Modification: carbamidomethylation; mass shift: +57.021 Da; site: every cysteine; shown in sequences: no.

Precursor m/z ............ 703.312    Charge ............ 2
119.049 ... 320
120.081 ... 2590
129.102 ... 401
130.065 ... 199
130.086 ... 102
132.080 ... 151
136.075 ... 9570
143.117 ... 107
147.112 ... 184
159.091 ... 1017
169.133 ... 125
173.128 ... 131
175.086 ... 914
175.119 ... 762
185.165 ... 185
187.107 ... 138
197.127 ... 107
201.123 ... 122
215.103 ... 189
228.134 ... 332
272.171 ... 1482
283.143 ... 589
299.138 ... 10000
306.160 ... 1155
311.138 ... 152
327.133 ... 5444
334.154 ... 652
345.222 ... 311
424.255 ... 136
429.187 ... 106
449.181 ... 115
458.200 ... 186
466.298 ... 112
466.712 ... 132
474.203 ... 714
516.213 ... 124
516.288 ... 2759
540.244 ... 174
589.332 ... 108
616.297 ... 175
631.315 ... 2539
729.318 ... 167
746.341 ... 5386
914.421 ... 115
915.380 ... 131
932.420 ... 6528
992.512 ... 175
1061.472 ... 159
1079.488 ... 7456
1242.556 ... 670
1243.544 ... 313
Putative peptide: YYFWDDGNGLR [very strong, 99%]
Explained intensity: 90%
Bonds covered: 8 of 10
Order not fixed by the main ion series: G7-N8, G9-L10
Identified fragments:
mz,ion
299.14,a2
136.08,immonium Y
1079.49,y9
932.42,y8
327.13,b2
746.34,y7
516.29,y5
120.08,immonium F
631.32,y6
306.16,internal FW-CO
159.09,immonium W
175.12,y1
474.20,b3
1242.56,y10
334.15,internal FW
283.14,internal YF-CO
345.22,y3
458.20,y8-NH3++
540.24,y9++
729.32,y7-NH3
1061.47,y9-H2O
311.14,internal YF
466.71,y8++
449.18,internal FWD

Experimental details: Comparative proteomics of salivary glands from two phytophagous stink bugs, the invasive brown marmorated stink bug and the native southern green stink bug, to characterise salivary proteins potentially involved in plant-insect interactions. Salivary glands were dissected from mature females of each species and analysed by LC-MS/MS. Sample details: material: salivary glands (mature females); extract: soluble protein, trypsin digest. enzyme=trypsin. Instrument = Q Exactive Plus.